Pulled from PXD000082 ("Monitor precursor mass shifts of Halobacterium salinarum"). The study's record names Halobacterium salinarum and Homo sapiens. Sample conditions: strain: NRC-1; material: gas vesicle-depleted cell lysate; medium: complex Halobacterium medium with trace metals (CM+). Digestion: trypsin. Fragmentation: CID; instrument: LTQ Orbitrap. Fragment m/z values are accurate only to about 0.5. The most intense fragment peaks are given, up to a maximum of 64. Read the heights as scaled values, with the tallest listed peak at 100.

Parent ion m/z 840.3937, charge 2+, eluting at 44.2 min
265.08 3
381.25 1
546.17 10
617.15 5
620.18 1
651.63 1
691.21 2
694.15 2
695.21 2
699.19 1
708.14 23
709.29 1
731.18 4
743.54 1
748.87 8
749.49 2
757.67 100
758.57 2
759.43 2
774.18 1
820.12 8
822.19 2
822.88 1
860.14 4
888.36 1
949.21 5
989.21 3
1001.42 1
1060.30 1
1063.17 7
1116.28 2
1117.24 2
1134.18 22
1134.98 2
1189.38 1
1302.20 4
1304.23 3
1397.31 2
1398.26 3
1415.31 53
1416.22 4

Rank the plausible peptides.
EVFDEAEENAPAIVF
Probability correct: 99%

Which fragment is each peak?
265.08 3 y2
381.25 1 unassigned
546.17 10 y5
617.15 5 y6
620.18 1 unassigned
651.63 1 unassigned
691.21 2 b6
694.15 2 unassigned
695.21 2 unassigned
699.19 1 unassigned
708.14 23 unassigned
709.29 1 unassigned
731.18 4 y7
743.54 1 unassigned
748.87 8 unassigned
749.49 2 unassigned
757.67 100 unassigned
758.57 2 unassigned
759.43 2 unassigned
774.18 1 unassigned
820.12 8 b7
822.19 2 unassigned
822.88 1 unassigned
860.14 4 y8
888.36 1 unassigned
949.21 5 b8
989.21 3 y9
1001.42 1 unassigned
1060.30 1 unassigned
1063.17 7 b9
1116.28 2 unassigned
1117.24 2 unassigned
1134.18 22 b10
1134.98 2 unassigned
1189.38 1 unassigned
1302.20 4 b12
1304.23 3 y12
1397.31 2 b13-H2O
1398.26 3 b13-NH3
1415.31 53 b13
1416.22 4 b13 13C